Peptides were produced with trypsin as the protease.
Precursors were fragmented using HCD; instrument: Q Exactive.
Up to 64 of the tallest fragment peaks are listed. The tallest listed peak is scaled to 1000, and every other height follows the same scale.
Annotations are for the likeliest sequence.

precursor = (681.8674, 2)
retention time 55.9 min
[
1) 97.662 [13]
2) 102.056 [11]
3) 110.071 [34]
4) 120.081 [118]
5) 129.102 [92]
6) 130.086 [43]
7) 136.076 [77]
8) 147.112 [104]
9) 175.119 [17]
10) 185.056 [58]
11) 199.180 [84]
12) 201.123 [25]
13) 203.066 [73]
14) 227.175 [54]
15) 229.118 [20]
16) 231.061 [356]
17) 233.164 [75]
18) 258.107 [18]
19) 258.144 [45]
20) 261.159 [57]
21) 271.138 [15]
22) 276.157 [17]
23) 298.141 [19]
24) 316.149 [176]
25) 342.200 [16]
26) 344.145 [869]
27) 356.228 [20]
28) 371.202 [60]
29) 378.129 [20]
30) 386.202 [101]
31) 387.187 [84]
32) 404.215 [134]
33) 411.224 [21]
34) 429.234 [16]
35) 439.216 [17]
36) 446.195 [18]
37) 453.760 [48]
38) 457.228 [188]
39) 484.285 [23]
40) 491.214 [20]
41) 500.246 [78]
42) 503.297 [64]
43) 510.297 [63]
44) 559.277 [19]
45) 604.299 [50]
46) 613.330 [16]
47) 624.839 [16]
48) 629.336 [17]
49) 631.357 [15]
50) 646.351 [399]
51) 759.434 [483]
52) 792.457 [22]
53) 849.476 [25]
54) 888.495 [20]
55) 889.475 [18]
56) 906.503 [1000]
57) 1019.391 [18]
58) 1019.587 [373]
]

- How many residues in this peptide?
  10 residues in total.

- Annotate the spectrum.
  {"102.056": "Imm-E", "120.081": "Imm-F", "129.102": "y1-H2O+", "130.086": "y1-NH3+", "147.112": "y1+", "199.180": "LL-CO internal", "201.123": "DL-CO internal", "203.066": "a2+", "227.175": "LL internal", "229.118": "DL internal", "231.061": "b2+", "233.164": "LF-CO internal", "258.107": "QE internal", "258.144": "y2-H2O+", "261.159": "LF internal", "276.157": "y2+", "316.149": "a3+", "342.200": "DLL internal", "344.145": "b3+", "356.228": "LK[GG] internal", "371.202": "K[GG]Q internal", "386.202": "y3-H2O+", "387.187": "y3-NH3+", "404.215": "y3+", "429.234": "a4+", "439.216": "b4-H2O+", "453.760": "y6++", "457.228": "b4+", "484.285": "LK[GG]Q internal", "500.246": "K[GG]QE internal", "503.297": "FLK[GG] internal", "510.297": "y7++", "604.299": "b5+", "613.330": "LK[GG]QE internal", "631.357": "FLK[GG]Q internal", "646.351": "y4+", "759.434": "y5+", "888.495": "y6-H2O+", "889.475": "y6-NH3+", "906.503": "y6+", "1019.587": "y7+"}

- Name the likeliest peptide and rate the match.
  * DDLLFLK[GG]QEK, 0.99

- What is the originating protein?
  E3 ubiquitin-protein ligase RNF213 (Rnf213, E9Q555), residues 1122 to 1131.

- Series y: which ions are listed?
  y1, y2, y3, y4, y5, y6 and y7.